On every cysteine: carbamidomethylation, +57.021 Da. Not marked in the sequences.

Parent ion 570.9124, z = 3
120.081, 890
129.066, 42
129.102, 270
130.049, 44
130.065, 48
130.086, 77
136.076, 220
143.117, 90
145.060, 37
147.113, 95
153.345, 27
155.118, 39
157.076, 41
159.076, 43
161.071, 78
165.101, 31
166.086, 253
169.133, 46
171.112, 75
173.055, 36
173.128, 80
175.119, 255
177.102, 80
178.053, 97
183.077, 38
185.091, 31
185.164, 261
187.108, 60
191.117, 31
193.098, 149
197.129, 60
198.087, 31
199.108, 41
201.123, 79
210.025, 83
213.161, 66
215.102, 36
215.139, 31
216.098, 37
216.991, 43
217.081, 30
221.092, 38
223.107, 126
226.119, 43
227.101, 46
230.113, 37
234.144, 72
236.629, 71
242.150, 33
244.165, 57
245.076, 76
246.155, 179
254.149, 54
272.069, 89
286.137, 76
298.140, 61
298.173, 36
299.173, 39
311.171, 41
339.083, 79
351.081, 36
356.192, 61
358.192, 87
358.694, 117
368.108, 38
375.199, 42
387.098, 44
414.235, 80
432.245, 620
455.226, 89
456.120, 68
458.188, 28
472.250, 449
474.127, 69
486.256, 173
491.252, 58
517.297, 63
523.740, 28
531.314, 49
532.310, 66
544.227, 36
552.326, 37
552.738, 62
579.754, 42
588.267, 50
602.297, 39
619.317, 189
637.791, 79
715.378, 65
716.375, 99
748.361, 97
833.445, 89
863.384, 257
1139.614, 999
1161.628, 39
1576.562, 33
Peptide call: ECDSVSAVDEFPEAR (prob. 99%)
PTMs: only the fixed ones | Calculated mass: 1709.7203 Da | Precursor error: -2.9 ppm | Matched intensity: 29% | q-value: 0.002 | Source protein: ubiquitinyl hydrolase 1 (Otud4, A0ABK0LA32) | Organism: Rattus norvegicus
Fragment assignments:
y1 +R	175.119
y2 +A	246.155
y3 +E	375.199
y4 +P	472.250
y4++	236.629
y5 +F	619.317
y6 +E	748.361
y7 +D	863.384
y4-NH3	455.226
y5-NH3	602.297
b2-H2O	272.069
b3-H2O	387.098
b4-H2O	474.127
internal-AVD	286.137
internal-PEA	298.140
immonium F	120.081

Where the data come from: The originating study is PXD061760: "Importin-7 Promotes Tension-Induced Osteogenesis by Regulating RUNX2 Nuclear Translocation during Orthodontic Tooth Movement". Species: Rattus norvegicus. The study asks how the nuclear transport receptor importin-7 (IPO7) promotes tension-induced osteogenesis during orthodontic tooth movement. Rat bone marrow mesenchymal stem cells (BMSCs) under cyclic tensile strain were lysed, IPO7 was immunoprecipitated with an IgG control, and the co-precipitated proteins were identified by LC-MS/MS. Experimental condition: material: bone marrow mesenchymal stem cells (lysate); pull-down: anti-IPO7 antibody; extract: immunoprecipitate. The protease here was trypsin. The instrument was Q Exactive. Multiply charged fragments may be listed at their singly charged m/z, since the data were charge-deconvoluted.